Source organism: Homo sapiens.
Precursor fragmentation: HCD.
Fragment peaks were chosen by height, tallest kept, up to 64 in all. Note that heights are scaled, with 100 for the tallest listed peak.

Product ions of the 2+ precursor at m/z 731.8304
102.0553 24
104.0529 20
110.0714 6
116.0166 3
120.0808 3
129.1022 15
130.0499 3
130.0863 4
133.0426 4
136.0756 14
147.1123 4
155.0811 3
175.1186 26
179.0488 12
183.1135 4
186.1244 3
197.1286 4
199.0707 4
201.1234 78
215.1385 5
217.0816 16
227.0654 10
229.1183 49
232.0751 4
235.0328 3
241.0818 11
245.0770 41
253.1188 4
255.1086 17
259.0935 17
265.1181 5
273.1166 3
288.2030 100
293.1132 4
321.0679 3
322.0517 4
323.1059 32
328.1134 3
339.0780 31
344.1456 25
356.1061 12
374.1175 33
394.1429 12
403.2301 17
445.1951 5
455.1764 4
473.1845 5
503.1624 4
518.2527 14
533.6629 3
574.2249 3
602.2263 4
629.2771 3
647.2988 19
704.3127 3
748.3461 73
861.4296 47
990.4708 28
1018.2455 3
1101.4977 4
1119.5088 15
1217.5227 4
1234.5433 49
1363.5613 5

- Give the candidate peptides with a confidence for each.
  VQ(+0.98)DEEITEDDLR [confident]

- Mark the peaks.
  immonium E = 102.0553, y1 = 175.1186, int. IT-H2O = 197.1286, a2 = 201.1234, int. IT = 215.1385, int. Q(+0.98)D-CO = 217.0816, b2 = 229.1183, int. EE-H2O = 241.0818, int. Q(+0.98)D = 245.0770, int. EE = 259.0935, y2 = 288.2030, b3 = 344.1456, int. Q(+0.98)DE-H2O = 356.1061, int. Q(+0.98)DE = 374.1175, y3 = 403.2301, a4 = 445.1951, b4-H2O = 455.1764, b4 = 473.1845, int. Q(+0.98)DEE = 503.1624, y4 = 518.2527, b5 = 602.2263, y5 = 647.2988, y6 = 748.3461, y7 = 861.4296, y8 = 990.4708, y9-H2O = 1101.4977, y9 = 1119.5088, y10-NH3 = 1217.5227, y10 = 1234.5433

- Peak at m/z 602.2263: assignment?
  Ion b5 is the peak at m/z 602.2263: the first 5 residues (VQDEE), charge 1+.

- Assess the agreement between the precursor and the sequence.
  The calculated m/z equals 731.8308; accordingly, the error equals -0.6 ppm.